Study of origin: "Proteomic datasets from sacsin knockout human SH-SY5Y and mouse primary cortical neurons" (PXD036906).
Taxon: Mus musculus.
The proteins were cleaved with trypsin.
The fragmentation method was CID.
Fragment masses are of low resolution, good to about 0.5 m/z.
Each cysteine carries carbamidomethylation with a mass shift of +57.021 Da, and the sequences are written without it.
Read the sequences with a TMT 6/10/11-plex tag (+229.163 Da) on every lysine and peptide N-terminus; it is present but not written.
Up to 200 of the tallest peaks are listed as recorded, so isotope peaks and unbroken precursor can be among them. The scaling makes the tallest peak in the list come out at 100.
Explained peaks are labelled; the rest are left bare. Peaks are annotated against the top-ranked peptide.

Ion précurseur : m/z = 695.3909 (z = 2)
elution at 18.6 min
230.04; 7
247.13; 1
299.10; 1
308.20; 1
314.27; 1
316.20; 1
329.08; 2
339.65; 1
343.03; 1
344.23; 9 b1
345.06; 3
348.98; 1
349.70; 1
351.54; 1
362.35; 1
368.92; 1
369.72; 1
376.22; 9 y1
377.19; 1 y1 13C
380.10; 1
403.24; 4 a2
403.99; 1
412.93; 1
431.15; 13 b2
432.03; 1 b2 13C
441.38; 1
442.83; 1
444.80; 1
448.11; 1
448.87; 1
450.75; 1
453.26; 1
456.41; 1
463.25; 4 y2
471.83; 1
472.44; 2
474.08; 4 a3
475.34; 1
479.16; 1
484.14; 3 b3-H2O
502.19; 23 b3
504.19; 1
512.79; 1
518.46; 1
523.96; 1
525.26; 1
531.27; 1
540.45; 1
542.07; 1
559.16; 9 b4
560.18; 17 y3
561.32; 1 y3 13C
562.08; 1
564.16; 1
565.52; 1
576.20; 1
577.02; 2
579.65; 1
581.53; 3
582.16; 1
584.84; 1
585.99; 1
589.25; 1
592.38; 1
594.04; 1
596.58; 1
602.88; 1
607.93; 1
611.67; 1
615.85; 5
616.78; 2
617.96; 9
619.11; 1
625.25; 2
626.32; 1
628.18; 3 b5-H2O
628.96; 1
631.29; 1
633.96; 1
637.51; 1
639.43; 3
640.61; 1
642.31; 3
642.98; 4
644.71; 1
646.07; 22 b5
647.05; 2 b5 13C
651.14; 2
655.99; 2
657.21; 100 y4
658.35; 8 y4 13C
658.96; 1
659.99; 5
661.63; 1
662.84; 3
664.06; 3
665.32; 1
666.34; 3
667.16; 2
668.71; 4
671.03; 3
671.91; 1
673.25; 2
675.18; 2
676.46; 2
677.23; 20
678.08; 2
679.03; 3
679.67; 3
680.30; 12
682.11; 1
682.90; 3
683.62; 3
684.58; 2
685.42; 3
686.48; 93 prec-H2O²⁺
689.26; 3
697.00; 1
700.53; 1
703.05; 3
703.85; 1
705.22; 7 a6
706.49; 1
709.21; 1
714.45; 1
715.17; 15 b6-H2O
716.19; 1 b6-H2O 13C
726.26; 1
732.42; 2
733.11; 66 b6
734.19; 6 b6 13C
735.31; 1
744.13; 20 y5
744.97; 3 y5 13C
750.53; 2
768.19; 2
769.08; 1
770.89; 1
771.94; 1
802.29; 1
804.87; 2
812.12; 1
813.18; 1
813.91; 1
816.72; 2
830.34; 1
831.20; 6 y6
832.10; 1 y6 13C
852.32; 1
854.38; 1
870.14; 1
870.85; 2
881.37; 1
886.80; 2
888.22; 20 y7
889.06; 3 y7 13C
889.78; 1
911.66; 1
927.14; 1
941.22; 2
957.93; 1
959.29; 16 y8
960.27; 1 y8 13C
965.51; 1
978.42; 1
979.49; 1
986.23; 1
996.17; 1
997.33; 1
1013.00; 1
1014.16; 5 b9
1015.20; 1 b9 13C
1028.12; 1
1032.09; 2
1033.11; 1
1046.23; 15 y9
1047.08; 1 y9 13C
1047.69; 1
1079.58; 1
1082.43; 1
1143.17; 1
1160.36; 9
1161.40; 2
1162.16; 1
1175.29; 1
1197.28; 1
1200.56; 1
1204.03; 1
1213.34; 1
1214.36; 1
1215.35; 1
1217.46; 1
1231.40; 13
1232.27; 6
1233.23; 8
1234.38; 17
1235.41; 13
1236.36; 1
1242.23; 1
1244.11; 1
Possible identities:
1. NSAGSSPPSK - near certain, 99%
PTMs: only the fixed ones | Formula: C53[13C]8H102N14[15N]2O20 | Monoisotopic mass: 1388.7665 Da | Share of listed intensity explained: 63% | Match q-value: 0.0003 | From protein: Leukemia inhibitory factor receptor (Lifr, P42703) | Position in protein: 606-615 | Taxon: Mus musculus | Order not shown by the fragments: none